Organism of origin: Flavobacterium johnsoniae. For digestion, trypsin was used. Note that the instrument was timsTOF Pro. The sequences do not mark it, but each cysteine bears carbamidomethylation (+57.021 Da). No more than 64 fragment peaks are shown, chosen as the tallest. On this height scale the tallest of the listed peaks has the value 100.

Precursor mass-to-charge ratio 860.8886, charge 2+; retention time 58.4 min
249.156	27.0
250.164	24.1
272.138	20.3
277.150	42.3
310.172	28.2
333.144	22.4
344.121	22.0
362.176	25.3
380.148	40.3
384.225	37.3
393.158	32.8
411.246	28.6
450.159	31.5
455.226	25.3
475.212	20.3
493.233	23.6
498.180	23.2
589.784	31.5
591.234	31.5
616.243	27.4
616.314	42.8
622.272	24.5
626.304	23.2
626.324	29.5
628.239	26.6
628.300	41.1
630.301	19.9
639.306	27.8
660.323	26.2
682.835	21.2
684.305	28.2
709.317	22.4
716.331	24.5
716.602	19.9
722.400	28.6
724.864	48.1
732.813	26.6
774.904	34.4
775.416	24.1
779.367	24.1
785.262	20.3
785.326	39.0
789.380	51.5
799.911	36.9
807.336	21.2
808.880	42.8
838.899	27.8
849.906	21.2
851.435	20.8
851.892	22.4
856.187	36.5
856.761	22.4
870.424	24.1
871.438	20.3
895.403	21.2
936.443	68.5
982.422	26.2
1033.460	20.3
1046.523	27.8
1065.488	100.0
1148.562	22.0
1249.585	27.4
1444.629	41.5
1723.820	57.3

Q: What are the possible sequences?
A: {"LYSEYEFYTTNYK": "99%"}

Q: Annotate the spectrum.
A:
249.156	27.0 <a2>
250.164	24.1 <unassigned>
272.138	20.3 <unassigned>
277.150	42.3 <b2>
310.172	28.2 <y2>
333.144	22.4 <unassigned>
344.121	22.0 <unassigned>
362.176	25.3 <unassigned>
380.148	40.3 <unassigned>
384.225	37.3 <unassigned>
393.158	32.8 <unassigned>
411.246	28.6 <unassigned>
450.159	31.5 <unassigned>
455.226	25.3 <unassigned>
475.212	20.3 <b4-H2O>
493.233	23.6 <b4>
498.180	23.2 <unassigned>
589.784	31.5 <unassigned>
591.234	31.5 <unassigned>
616.243	27.4 <unassigned>
616.314	42.8 <unassigned>
622.272	24.5 <unassigned>
626.304	23.2 <unassigned>
626.324	29.5 <y5>
628.239	26.6 <unassigned>
628.300	41.1 <unassigned>
630.301	19.9 <unassigned>
639.306	27.8 <unassigned>
660.323	26.2 <unassigned>
682.835	21.2 <unassigned>
684.305	28.2 <unassigned>
709.317	22.4 <unassigned>
716.331	24.5 <unassigned>
716.602	19.9 <unassigned>
722.400	28.6 <unassigned>
724.864	48.1 <unassigned>
732.813	26.6 <unassigned>
774.904	34.4 <unassigned>
775.416	24.1 <unassigned>
779.367	24.1 <unassigned>
785.262	20.3 <unassigned>
785.326	39.0 <b6>
789.380	51.5 <y6>
799.911	36.9 <unassigned>
807.336	21.2 <unassigned>
808.880	42.8 <unassigned>
838.899	27.8 <unassigned>
849.906	21.2 <unassigned>
851.435	20.8 <unassigned>
851.892	22.4 <precursor-H2O²⁺>
856.187	36.5 <unassigned>
856.761	22.4 <unassigned>
870.424	24.1 <unassigned>
871.438	20.3 <unassigned>
895.403	21.2 <unassigned>
936.443	68.5 <y7>
982.422	26.2 <unassigned>
1033.460	20.3 <unassigned>
1046.523	27.8 <unassigned>
1065.488	100.0 <y8>
1148.562	22.0 <unassigned>
1249.585	27.4 <unassigned>
1444.629	41.5 <y11>
1723.820	57.3 <unassigned>